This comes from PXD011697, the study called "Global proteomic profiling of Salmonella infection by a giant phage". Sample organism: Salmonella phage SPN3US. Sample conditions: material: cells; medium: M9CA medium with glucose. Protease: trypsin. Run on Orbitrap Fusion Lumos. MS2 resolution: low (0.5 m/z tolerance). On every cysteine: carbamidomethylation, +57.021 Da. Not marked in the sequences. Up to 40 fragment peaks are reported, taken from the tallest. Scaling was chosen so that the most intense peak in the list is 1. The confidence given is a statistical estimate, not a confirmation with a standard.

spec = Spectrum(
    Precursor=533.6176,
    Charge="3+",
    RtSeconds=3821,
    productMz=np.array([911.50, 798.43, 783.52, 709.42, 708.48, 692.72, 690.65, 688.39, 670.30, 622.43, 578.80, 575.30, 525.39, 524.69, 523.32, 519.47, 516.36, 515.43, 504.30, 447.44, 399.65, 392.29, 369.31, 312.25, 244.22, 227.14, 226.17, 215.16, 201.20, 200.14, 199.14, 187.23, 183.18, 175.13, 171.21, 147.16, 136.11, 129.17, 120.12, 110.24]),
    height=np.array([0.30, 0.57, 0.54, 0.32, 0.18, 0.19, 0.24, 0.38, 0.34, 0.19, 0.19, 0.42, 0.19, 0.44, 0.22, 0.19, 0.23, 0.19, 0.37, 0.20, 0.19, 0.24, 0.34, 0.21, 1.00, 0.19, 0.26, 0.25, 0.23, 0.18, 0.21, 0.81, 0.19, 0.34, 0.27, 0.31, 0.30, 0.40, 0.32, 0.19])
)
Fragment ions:
ion	m/z
y1	147.16
y2	244.22
y5	575.30
y6	688.39
b6	670.30
b7	798.43
b7++	399.65
b8	911.50
y1-H2O	129.17
y2-H2O	226.17
y7-H2O++	392.29
b8-H2O++	447.44
Putative peptide: LRGDLDQLIESDPK
ID confidence: 0.90
PTMs: none
Molecular formula: C68H115N19O25
Precursor error: -0.1 ppm
Explained intensity: 37%
Precursor neutral mass: 1597.831 Da